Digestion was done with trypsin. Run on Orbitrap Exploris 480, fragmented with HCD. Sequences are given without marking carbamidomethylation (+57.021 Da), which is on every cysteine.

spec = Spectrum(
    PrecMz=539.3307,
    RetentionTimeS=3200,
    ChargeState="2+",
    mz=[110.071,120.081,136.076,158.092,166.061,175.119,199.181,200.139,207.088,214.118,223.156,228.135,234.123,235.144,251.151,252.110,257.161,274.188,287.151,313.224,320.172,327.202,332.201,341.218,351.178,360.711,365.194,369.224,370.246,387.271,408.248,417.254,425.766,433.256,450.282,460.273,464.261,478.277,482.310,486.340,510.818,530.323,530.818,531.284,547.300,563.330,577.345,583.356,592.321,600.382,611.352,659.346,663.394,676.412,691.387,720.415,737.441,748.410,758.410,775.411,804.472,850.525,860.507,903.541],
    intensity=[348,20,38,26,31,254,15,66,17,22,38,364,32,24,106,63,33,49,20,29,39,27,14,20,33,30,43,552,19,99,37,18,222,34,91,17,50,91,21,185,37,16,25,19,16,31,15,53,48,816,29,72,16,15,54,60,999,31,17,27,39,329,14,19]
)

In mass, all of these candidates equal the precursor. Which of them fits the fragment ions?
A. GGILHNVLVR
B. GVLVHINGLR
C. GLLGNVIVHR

Option A.

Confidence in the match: firm, 99%
Peak labels:
mz,ion
110.07,immonium H
158.09,y1-NH3
175.12,y1
200.14,a3
214.12,NV internal
223.16,LH-CO internal
228.14,b3
251.15,LH internal
252.11,HN internal
257.16,y2-NH3
274.19,y2
313.22,a4
327.20,NVL internal
341.22,b4
351.18,HNV internal
360.71,y6-NH3 2+
365.19,LHN internal
369.22,y6 2+
370.25,y3-NH3
387.27,y3
417.25,y7-NH3 2+
425.77,y7 2+
450.28,a5
464.26,LHNV internal
478.28,b5
482.31,y8 2+
486.34,y4
510.82,y9 2+
530.32,precursor-H2O 2+
530.82,precursor-NH3 2+
583.36,y5-NH3
592.32,b6
600.38,y5
663.39,a7
691.39,b7
720.42,y6-NH3
737.44,y6
804.47,b8
850.53,y7
903.54,b9